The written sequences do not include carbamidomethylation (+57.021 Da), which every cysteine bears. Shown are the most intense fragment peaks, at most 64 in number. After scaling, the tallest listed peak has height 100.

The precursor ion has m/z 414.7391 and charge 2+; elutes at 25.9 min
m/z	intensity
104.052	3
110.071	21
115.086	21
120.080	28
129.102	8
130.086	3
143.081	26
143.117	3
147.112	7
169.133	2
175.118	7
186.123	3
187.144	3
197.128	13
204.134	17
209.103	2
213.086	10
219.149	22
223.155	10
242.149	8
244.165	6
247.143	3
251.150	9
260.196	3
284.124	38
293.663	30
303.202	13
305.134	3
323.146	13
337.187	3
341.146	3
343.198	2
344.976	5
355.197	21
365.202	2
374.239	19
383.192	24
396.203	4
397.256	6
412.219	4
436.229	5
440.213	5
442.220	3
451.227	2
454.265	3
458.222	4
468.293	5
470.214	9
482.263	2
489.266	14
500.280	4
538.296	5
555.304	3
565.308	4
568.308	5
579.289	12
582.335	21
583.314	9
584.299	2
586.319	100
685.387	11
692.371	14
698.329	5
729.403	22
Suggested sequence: VFNAHIK 95%
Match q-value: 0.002; Source protein: Dihydrolipoyllysine-residue acetyltransferase component of pyruvate dehydrogenase complex, mitochondrial (DLAT, P10515); Location: 526-532; Species: Homo sapiens; Observed mass: 827.464 Da; Residues whose order the peaks leave open: none
Peak identities: imm(H) 110.071; imm(F) 120.080; y1-H2O 129.102; y1-NH3 130.086; y1 147.112; a2 219.149; b2 247.143; y2 260.196; int(NAH) 323.146; y6^2+ 365.202; y3 397.256; int(NAHI) 436.229; y4 468.293; int(FNAH) 470.214; y5-NH3 565.308; y5 582.335; y6 729.403
Probably mixed in: AAVPDAVGK, 2+, precursor 414.23. Ions: b2 143.081; y2 204.134; b3 242.149; y3 303.202; y4 374.239; y5 489.266; y6 586.319; y7 685.387

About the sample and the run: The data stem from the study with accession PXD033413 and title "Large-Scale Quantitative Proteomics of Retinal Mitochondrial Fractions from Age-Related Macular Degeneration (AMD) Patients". The sample was prepared from Homo sapiens. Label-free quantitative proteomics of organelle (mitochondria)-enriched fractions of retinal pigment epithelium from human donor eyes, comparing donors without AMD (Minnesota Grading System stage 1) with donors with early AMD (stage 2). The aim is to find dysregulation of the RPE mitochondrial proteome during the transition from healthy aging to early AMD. The sample was digested using trypsin. The data come from Orbitrap Fusion Lumos.